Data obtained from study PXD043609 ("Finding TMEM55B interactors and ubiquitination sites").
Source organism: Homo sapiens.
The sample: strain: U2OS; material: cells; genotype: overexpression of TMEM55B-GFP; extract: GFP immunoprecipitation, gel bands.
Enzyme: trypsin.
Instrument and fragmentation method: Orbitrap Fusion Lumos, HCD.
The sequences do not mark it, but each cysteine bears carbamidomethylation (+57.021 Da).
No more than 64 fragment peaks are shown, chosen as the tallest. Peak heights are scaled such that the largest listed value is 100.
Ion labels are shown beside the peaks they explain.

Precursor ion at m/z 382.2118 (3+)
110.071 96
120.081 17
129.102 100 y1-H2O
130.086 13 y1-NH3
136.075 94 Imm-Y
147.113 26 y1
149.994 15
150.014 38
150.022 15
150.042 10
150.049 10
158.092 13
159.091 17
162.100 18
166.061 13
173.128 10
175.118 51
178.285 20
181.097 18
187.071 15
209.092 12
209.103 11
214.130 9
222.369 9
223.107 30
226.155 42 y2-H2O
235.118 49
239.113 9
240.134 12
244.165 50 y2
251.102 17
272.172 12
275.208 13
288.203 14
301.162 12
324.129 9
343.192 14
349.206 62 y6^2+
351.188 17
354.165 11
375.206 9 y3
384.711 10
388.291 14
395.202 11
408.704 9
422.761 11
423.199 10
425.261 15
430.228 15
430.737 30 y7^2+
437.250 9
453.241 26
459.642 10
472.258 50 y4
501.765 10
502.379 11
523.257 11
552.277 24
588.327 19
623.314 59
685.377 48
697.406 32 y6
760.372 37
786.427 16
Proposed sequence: NGLYPKPMPK (prob. 99%)
Mods: none
Molecular formula: C53H85N13O13S
Error: +2.2 ppm
Matched intensity: 33%